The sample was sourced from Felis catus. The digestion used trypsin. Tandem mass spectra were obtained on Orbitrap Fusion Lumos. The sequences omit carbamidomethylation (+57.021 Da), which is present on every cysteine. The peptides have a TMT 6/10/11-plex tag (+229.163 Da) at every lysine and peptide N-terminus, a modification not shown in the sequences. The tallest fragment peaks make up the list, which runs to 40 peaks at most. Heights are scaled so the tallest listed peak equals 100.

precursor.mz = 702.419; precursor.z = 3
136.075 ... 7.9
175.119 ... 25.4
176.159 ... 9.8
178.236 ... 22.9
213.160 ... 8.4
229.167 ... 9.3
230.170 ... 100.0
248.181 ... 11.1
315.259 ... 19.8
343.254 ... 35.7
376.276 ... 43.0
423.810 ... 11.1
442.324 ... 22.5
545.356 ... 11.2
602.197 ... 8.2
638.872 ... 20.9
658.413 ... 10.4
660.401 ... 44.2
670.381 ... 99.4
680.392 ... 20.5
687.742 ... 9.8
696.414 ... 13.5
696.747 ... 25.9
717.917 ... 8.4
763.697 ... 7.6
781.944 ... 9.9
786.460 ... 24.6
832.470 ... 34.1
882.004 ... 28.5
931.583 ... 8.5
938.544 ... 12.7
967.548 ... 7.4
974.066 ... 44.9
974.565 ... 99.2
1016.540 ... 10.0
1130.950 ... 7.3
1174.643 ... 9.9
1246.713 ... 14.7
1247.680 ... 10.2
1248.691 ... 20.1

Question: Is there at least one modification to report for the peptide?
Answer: Nope.

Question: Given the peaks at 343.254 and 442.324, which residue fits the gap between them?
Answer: Difference 99.070, in line with valine (V) (residue mass 99.068).

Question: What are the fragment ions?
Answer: y_1 +K = 376.276, y_3(2+) +LK = 423.810, y_5(2+) +NE = 545.356, y_7(2+) +TE = 660.401, y_8(2+) +D = 717.917, y_9(2+) +Q = 781.944, y_10(2+) +T = 832.470, y_11(2+) +V = 882.004, b_1 +L = 343.254, b_2 +V = 442.324, b_5 +TQD = 786.460, b_7 +TE = 1016.540, a_1 = 315.259, precursor-H2O(3+) = 696.414, precursor-NH3(3+) = 696.747, whole tag = 230.170

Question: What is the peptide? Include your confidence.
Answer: {"LVTQDTENELKK": "99%"}

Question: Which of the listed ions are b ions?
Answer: b1, b2, b5 and b7.

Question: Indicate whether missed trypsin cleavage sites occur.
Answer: 1, C-terminal to K11.

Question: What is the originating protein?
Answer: Signal transducer and activator of transcription (STAT5A, A0ABI7Z4B9), residues 153 to 164; number of other genes with the same peptide: 1.